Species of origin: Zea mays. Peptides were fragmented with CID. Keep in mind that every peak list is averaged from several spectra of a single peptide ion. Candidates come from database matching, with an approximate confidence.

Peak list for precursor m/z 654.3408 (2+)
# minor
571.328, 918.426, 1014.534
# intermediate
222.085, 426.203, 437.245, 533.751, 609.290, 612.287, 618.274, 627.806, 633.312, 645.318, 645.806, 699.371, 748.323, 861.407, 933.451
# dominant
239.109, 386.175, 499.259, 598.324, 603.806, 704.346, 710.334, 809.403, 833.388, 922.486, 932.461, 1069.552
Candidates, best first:
1. THFLVTGDVYR | 99%
PTMs: none | Chemical formula: C60H90N16O17 | Calculated mass: 1306.6670 Da | Explained intensity: 73% | Backbone bonds with an ion: 7 of 10 | Residues whose order the peaks leave open: G7-D8, V9-R11
Annotated peaks:
| m/z | ion |
|---|---|
| 239.109 | b2 |
| 386.175 | b3 |
| 437.245 | y3 |
| 499.259 | b4 |
| 598.324 | b5 |
| 603.806 | y10++ |
| 609.290 | y5 |
| 645.318 | prec-H2O++ |
| 699.371 | b6 |
| 710.334 | y6 |
| 809.403 | y7 |
| 922.486 | y8 |
| 1069.552 | y9 |